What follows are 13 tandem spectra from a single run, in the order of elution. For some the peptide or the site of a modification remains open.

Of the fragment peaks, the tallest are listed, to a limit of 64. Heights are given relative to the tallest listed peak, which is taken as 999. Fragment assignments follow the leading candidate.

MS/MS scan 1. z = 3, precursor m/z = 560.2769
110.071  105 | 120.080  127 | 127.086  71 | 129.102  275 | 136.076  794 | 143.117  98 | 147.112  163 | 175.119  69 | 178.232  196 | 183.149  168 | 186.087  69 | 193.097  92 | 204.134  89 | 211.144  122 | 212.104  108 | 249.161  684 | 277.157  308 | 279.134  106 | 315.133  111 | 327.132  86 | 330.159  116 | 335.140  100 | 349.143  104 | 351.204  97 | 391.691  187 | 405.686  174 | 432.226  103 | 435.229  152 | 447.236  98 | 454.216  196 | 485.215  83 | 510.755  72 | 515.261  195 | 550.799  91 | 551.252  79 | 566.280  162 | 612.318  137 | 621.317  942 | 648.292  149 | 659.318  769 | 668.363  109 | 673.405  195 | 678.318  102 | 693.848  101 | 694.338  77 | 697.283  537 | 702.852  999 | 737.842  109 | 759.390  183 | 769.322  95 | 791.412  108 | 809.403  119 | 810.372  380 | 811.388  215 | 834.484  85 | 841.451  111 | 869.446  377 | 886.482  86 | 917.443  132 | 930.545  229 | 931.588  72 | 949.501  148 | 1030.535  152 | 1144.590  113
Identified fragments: 147.112 (y1), 447.236 (y3), 659.318 (y5), 330.159 (y5++), 869.446 (y7), 435.229 (y7++), 791.412 (y14++), 697.283 (b7), 349.143 (b7++), 810.372 (b8), 405.686 (b8++), 454.216 (b9++), 510.755 (b10++), 129.102 (y1-H2O), 212.104 (internal GGP), 327.132 (internal PDN), 110.071 (imm. H)
Best hit: N(-17.03)GGPNHHLPLPDNWK
Match confidence: 50%
Could also be: NGGPN(-17.03)HHLPLPDNWK (20%)
Same sequence; the site is what is uncertain.

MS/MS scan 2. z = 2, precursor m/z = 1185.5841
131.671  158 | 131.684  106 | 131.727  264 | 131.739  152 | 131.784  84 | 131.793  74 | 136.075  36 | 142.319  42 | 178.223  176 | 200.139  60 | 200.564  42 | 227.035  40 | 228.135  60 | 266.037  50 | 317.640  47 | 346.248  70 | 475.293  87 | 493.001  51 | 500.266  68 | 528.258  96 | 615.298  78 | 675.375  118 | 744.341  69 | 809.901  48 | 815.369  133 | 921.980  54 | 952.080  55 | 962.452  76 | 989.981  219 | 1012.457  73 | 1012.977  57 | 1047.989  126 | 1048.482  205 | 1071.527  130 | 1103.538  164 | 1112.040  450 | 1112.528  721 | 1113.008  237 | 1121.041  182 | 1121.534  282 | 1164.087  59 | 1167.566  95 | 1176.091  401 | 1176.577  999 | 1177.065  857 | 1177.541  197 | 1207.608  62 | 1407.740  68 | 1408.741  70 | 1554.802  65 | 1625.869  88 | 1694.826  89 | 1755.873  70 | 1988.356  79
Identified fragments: 346.248 (y3), 475.293 (y4), 675.375 (y6), 1207.608 (y10), 1407.740 (y12), 1554.802 (y13), 1625.869 (y14), 989.981 (y17++), 1071.527 (y18++), 228.135 (b2), 528.258 (b4), 615.298 (b5), 744.341 (b6), 815.369 (b7), 962.452 (b8), 1694.826 (b14), 1012.457 (b17++), 1047.989 (b18++), 1112.040 (b19++), 1103.538 (b19-NH3++), 200.139 (a2), 500.266 (a4), 1176.091 (prec-H2O++), 1176.577 (prec-NH3++), 136.075 (imm. Y), 1048.482 (b18++ isotope), 1408.741 (y12 isotope)
Best hit: NLYHSEAFSINFRDAEEAKK isolated at M+1
Match confidence: 99%
Could also be: -
Elemental formula: C105H157N29O34 | Bond coverage: 13 of 19 | Protein match: Alpha-1-antiproteinase (SERPINA1, P34955) | Protein's organism: Bos taurus | Residues the ladder does not order: N1-L2, S9-I10, N11-D14, A15-E16

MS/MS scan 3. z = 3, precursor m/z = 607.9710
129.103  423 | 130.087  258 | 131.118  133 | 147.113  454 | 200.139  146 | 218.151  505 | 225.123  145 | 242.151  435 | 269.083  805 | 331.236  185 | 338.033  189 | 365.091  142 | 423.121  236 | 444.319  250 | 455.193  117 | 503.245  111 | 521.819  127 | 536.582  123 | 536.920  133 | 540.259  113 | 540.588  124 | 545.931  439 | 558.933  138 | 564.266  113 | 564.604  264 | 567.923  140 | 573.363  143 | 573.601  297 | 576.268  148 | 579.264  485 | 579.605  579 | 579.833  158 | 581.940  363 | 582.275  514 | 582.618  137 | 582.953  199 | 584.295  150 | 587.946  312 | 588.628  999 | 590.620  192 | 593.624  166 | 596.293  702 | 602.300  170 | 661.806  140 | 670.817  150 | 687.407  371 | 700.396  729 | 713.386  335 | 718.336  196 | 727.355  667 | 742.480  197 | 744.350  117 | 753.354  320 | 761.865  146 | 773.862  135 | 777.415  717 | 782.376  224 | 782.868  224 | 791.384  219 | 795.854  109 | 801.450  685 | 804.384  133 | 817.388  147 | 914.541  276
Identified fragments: none made
Best hit: no peptide assigned

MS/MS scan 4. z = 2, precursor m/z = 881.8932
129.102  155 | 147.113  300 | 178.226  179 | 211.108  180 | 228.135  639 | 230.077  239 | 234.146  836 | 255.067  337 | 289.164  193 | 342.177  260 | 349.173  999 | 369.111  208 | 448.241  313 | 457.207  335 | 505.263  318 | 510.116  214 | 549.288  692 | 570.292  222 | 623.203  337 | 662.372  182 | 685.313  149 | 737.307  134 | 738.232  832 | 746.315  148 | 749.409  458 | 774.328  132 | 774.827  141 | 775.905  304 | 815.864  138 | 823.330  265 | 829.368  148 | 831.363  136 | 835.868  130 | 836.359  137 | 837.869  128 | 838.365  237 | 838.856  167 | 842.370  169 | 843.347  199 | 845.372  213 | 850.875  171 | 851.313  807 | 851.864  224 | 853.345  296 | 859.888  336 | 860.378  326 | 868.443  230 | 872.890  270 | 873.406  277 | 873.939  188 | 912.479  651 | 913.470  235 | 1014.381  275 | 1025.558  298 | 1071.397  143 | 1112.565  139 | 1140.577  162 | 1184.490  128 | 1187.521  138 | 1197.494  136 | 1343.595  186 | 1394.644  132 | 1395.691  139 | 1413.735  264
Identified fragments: 147.113 (y1), 234.146 (y2), 349.173 (y3), 448.241 (y4), 549.288 (y5), 662.372 (y6), 749.409 (y7), 912.479 (y8), 1025.558 (y9), 1140.577 (y10), 228.135 (b2), 342.177 (b3), 510.116 (b4), 623.203 (b5), 738.232 (b6), 851.313 (b7), 1014.381 (b8), 129.102 (y1-H2O), 211.108 (b2-NH3), 872.890 (prec-H2O++)
Best hit: VQNDIDIYSLTVDSK with an iron(III) ion in place of three protons (+52.911 Da) (unlocalised)
Match confidence: 90%
Could also be: -
Protein match: Inter-alpha-trypsin inhibitor heavy chain H4 (ITIH4, Q3T052) | Protein's organism: Bos taurus

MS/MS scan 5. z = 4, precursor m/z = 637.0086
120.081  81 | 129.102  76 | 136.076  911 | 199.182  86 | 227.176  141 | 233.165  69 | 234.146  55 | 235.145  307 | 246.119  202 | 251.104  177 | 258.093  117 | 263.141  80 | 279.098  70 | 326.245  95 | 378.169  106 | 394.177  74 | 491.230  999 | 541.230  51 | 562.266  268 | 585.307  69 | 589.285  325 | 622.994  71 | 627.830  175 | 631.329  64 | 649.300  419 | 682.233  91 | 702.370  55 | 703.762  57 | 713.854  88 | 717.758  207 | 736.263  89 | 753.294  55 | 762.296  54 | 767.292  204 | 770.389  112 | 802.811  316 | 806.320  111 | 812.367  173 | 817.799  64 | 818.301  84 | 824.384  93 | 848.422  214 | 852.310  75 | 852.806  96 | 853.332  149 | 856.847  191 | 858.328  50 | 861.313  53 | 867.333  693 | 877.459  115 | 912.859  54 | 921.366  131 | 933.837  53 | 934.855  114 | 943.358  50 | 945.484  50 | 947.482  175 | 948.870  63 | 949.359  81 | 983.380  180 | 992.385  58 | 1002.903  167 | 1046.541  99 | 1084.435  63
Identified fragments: 234.146 (y2), 394.177 (y3), 491.230 (y4), 246.119 (y4++), 562.266 (y5), 649.300 (y6), 812.367 (y7), 806.320 (y14++), 856.847 (y15++), 921.366 (y16++), 1002.903 (y17++), 1084.435 (y18++), 263.141 (b2), 378.169 (b3), 541.230 (b4), 129.102 (y1-H2O), 912.859 (y16-NH3++), 235.145 (a2), 251.104 (internal YS), 258.093 (internal PC(+57.02)), 279.098 (internal YD), 120.081 (imm. F), 136.076 (imm. Y)
Best hit: VYDYYETDEFAVAEYSAPC(+57.02)SK plus a calcium ion in place of two protons (+37.947 Da), site not determined
Match confidence: 90%
Could also be: -
Protein match: Alpha-2-macroglobulin (A2M, Q7SIH1) | Protein's organism: Bos taurus

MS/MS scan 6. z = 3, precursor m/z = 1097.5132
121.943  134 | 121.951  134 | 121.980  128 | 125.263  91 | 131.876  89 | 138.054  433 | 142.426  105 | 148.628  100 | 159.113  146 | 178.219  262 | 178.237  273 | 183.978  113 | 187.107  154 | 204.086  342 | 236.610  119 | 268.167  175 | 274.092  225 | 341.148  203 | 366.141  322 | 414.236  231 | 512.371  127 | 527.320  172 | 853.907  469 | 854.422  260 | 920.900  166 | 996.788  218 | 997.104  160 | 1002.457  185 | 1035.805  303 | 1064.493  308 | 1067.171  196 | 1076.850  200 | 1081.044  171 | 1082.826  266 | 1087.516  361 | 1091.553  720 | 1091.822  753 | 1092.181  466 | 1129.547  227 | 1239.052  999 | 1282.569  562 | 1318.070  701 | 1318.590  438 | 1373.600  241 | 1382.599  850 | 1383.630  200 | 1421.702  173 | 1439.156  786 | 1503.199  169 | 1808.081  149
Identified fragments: 1239.052 (y21++), 1282.569 (y22++), 1318.070 (y23++), 1382.599 (y24++), 1439.156 (y25++), 1503.199 (y26++), 1002.457 (y26+++), 1064.493 (y28+++), 187.107 (b2), 414.236 (b4), 527.320 (b5), 1373.600 (y24-H2O++), 268.167 (b3-H2O), 1087.516 (b20-NH3++), 159.113 (a2), 1091.822 (prec-NH3+++)
Best hit: VSVQLEASPAFLAVPEKEQETYC(+57.02)IC(+57.02)GNGR, carrying a calcium ion in place of two protons (+37.947 Da) at an undetermined site
Match confidence: 40%
Could also be: -

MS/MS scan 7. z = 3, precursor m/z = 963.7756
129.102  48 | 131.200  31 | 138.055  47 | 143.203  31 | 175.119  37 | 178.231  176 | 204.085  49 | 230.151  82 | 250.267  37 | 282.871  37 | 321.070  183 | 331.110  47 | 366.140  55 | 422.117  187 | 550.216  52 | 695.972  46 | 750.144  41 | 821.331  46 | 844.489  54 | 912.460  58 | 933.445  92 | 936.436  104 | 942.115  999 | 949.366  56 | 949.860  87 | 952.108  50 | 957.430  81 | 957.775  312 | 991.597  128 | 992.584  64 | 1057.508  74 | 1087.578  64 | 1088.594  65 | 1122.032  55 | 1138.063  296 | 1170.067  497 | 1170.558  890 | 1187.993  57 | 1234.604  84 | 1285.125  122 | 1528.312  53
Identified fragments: 175.119 (y1), 992.584 (y8), 1057.508 (y17++), 1122.032 (y18++), 1170.558 (y19++), 1234.604 (y20++), 1285.125 (y21++), 321.070 (b2), 422.117 (b3), 550.216 (b4), 949.366 (b15++), 957.775 (prec-H2O+++), 949.860 (b15++ isotope)
Best hit: C(+57.02)C(+57.02)TKPESERM(+15.99)PC(+57.02)TEDYLSLILN(+0.98)R
Match confidence: 35%
Could also be: -

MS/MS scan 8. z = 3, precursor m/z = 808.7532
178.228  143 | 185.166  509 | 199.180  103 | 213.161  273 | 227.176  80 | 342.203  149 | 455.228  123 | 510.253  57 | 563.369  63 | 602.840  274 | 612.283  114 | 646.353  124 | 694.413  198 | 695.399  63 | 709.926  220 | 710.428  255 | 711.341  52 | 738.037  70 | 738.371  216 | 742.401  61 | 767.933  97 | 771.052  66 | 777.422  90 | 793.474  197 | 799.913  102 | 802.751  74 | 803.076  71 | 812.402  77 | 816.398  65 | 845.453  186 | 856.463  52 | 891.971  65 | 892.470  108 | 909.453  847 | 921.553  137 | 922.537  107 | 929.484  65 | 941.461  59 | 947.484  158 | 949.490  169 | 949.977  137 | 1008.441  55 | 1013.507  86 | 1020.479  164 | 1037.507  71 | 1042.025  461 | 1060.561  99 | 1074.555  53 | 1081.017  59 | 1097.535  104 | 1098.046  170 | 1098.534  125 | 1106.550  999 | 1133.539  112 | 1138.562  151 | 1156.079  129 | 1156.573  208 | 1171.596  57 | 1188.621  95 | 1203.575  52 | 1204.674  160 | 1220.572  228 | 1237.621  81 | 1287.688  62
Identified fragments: none made
Best hit: not identified

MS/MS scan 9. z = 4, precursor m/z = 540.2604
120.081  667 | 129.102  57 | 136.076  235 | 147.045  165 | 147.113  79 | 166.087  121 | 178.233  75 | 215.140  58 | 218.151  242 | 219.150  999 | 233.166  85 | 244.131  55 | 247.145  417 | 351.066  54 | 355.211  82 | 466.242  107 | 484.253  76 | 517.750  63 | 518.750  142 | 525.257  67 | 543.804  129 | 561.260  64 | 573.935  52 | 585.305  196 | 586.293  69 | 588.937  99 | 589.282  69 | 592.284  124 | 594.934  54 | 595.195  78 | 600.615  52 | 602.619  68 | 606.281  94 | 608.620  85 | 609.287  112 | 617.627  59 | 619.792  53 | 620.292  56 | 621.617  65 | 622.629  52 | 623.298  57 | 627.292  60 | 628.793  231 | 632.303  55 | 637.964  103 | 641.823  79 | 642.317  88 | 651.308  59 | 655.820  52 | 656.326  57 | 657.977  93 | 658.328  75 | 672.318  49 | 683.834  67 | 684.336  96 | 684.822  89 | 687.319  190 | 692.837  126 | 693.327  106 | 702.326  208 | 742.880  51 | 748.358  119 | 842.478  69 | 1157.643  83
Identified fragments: none made
Best hit: none found

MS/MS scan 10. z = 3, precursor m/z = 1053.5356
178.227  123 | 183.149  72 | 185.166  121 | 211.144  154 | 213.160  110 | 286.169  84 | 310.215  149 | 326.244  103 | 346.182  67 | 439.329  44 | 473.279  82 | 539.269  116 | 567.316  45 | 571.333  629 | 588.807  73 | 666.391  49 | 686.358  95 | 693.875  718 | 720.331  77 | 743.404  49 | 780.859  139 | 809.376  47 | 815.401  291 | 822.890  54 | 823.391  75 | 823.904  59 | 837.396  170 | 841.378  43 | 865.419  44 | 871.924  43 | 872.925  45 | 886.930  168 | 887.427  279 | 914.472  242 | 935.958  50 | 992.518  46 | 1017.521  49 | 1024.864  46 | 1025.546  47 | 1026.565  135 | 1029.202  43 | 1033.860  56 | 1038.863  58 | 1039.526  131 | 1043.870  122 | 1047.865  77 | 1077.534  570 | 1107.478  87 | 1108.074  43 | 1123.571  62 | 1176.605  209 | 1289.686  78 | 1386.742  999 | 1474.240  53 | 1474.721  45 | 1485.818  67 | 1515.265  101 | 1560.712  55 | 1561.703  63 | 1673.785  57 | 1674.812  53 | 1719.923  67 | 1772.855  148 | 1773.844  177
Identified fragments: 346.182 (y3), 571.333 (y5), 286.169 (y5++), 686.358 (y6), 815.401 (y7), 914.472 (y8), 1077.534 (y9), 539.269 (y9++), 1176.605 (y10), 588.807 (y10++), 1289.686 (y11), 1386.742 (y12), 693.875 (y12++), 1485.818 (y13), 743.404 (y13++), 1026.565 (y18++), 213.160 (b2), 326.244 (b3), 439.329 (b4), 1107.478 (b9), 1560.712 (b13), 780.859 (b13++), 1673.785 (b14), 837.396 (b14++), 1772.855 (b15), 886.930 (b15++), 185.166 (a2), 1047.865 (prec-NH3+++), 183.149 (internal PL-CO), 211.144 (internal PL), 310.215 (internal LVP), 473.279 (internal PLVY), 567.316 (internal PLNEL), 887.427 (b15++ isotope), 1561.703 (b13 isotope), 1773.844 (b15 isotope)
Best hit: IVLLDESFHPLNELVPLVYVEDPKGNR and an iron(III) ion in place of three protons (+52.911 Da), position not fixed by the fragments
Match confidence: 90%
Could also be: -
Protein match: Alpha-2-macroglobulin (A2M, Q7SIH1) | Protein's organism: Bos taurus

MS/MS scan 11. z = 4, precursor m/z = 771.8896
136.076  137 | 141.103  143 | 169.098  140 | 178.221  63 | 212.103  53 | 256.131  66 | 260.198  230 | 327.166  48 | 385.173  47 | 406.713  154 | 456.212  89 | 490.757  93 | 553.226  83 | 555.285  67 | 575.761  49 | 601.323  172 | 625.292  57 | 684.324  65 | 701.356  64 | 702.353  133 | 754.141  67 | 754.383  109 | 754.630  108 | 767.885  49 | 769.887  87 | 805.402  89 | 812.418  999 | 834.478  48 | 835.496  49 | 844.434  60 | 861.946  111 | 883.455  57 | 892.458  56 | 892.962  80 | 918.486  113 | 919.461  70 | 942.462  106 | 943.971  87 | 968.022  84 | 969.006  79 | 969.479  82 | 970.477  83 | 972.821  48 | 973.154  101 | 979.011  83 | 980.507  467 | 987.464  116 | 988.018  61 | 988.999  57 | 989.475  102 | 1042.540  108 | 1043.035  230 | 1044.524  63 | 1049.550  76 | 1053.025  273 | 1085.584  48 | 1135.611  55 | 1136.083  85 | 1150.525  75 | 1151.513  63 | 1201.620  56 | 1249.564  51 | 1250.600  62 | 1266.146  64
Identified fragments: none made
Best hit: no reliable match

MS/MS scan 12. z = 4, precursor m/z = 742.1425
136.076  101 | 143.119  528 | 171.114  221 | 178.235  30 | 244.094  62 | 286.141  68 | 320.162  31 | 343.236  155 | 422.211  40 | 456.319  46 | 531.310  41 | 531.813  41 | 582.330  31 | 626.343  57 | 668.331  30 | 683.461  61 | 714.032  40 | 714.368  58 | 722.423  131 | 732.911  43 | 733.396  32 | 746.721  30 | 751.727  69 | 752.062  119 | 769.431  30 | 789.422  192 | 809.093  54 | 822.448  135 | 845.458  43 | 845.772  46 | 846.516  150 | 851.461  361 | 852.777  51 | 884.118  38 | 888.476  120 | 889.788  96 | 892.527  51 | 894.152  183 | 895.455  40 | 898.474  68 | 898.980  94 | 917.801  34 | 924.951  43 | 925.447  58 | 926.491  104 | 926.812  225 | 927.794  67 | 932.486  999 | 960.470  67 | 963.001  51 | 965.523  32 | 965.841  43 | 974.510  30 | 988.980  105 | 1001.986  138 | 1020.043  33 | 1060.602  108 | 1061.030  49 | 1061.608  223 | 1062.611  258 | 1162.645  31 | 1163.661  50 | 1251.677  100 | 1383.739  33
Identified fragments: 343.236 (y3), 456.319 (y4), 846.516 (y7), 714.032 (y19+++), 751.727 (y20+++), 789.422 (y21+++), 822.448 (y22+++), 851.461 (y23+++), 894.152 (y24+++), 932.486 (y25+++), 965.523 (y26+++), 171.114 (b2), 286.141 (b3), 924.951 (b17++), 960.470 (b18++), 1001.986 (b19-H2O++), 143.119 (a2), 244.094 (internal DQ), 136.076 (imm. Y), 714.368 (y19+++ isotope), 752.062 (y20+++ isotope), 925.447 (b17++ isotope)
Best hit: AVDQSVLLMRPEAELSAATVYNLLPVK plus a calcium ion in place of two protons (+37.947 Da), site not determined
Match confidence: 90%
Could also be: -
Protein match: Alpha-2-macroglobulin (A2M, Q7SIH1) | Protein's organism: Bos taurus

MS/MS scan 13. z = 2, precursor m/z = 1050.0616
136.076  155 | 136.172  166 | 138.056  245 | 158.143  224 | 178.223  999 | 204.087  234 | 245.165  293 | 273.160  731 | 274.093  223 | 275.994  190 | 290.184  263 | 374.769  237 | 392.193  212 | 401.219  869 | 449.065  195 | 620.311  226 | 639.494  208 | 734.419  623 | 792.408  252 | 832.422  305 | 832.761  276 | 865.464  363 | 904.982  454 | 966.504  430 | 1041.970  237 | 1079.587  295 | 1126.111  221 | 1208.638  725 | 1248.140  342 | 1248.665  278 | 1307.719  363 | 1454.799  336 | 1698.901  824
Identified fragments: 734.419 (y6), 865.464 (y7), 966.504 (y8), 1079.587 (y9), 1208.638 (y10), 1307.719 (y11), 1454.799 (y12), 1698.901 (y14), 273.160 (b2), 401.219 (b3), 792.408 (b6), 904.982 (y15-H2O++), 245.165 (a2), 620.311 (internal PFFVE), 136.076 (imm. Y)
Best hit: (+26.02)-VFQPFFVELTMPYSVIR
Match confidence: 90%
Could also be: -
Precursor error: +5.9 ppm | Bond coverage: 9 of 16 | Protein match: Alpha-2-macroglobulin (A2M, Q7SIH1) | Protein's organism: Bos taurus | Residues the ladder does not order: V1-F2, P4-F5, P12-R17

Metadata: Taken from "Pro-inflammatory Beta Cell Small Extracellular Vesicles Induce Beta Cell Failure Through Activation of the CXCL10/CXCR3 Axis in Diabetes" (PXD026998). Species: Mus musculus. The proteins underwent trypsin digestion. The mass spectrometer used was Orbitrap Fusion Lumos, with HCD as the fragmentation method.